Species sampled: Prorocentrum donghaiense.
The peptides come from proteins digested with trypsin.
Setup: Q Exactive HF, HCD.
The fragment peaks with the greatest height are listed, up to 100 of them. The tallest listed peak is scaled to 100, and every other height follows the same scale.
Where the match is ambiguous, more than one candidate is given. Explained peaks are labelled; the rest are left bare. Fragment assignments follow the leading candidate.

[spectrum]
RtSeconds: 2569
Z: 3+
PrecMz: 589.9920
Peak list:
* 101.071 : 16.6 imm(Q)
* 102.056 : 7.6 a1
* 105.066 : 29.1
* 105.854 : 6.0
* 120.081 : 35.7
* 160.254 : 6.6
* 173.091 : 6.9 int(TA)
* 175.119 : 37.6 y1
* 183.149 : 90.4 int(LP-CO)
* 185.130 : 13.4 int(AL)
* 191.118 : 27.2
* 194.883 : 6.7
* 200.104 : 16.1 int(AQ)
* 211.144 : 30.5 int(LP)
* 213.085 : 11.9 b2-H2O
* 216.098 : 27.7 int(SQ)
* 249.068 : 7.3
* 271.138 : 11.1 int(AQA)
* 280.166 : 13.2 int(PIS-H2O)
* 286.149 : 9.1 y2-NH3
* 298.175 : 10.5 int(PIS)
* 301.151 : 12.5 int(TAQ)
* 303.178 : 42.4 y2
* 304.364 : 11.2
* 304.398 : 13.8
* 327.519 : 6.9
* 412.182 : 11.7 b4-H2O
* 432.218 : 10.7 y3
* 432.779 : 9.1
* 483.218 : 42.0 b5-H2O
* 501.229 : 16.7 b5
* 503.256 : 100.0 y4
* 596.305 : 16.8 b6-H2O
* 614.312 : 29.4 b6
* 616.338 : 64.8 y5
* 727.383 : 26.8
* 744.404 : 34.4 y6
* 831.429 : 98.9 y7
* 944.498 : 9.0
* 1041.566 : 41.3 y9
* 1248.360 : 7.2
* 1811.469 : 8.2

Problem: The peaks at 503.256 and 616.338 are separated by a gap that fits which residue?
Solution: Measured gap 113.082 versus residue mass 113.084: a match to leucine or isoleucine (L/I).

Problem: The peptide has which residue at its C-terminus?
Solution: Arginine (R)

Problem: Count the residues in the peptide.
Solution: Number of residues: 16.

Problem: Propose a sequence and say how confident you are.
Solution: ETAQALLPISQIAEQR (confident, 99%)